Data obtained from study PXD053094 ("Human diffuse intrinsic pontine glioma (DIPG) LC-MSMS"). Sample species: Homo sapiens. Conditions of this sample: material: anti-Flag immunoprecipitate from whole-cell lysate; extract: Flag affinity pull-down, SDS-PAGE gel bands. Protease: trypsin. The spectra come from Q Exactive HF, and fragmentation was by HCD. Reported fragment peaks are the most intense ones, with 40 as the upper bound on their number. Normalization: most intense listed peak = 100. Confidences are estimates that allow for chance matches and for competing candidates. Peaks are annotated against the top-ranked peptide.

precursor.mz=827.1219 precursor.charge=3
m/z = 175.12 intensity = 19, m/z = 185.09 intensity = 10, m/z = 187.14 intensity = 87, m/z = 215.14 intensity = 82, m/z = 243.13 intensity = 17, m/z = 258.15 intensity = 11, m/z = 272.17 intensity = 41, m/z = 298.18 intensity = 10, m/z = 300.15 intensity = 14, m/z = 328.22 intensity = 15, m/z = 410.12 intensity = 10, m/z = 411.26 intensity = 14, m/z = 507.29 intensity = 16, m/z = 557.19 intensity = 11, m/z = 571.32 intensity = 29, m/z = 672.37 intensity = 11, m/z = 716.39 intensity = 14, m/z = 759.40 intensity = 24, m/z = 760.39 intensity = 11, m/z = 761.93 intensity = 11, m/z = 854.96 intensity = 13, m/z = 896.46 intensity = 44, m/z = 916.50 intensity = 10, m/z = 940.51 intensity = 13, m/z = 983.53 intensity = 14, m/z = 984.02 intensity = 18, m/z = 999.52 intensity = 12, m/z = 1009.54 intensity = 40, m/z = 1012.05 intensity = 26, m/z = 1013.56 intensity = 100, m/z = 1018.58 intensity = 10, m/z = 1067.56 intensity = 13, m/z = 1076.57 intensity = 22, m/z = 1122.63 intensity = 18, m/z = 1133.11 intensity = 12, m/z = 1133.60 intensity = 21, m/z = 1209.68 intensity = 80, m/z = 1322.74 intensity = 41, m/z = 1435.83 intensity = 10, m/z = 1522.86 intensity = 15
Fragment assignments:
* 175.12 = y1 +R
* 272.17 = y2 +P
* 672.37 = y6
* 759.40 = y7 +S
* 896.46 = y8 +H
* 1009.54 = y9 +I
* 1122.63 = y10 +I
* 1322.74 = y12 +IS
* 1435.83 = y13 +I
* 1522.86 = y14 +S
* 761.93 = y14^2+
* 854.96 = y15^2+ +E[Carbamidomethyl]
* 983.53 = y18^2+ +SGL
* 1012.05 = y19^2+ +G
* 1076.57 = y20^2+ +E
* 1133.11 = y21^2+ +L
* 215.14 = b2 +TL
* 328.22 = b3 +L
* 1067.56 = y20-H2O^2+
* 187.14 = a2
* 243.13 = int LE
* 258.15 = int SGL
* 300.15 = int LE[Carbamidomethyl]
* 1133.60 = y21^2+ isotope
Sequences that fit:
* TLLEGSGLE[Carbamidomethyl]SIISIIHSSLAEPR: 90%
Elemental formula: C108H183N29O37
Calculated mass: 2478.3330 Da
Precursor mass error: +4.4 ppm
Protein match: Fatty acid synthase (FASN, P49327)
Position in protein: 2483-2505
Measured neutral mass: 2478.344 Da
Order taken from the database: T1-L2, S6-L8, I12-S13, S18-E21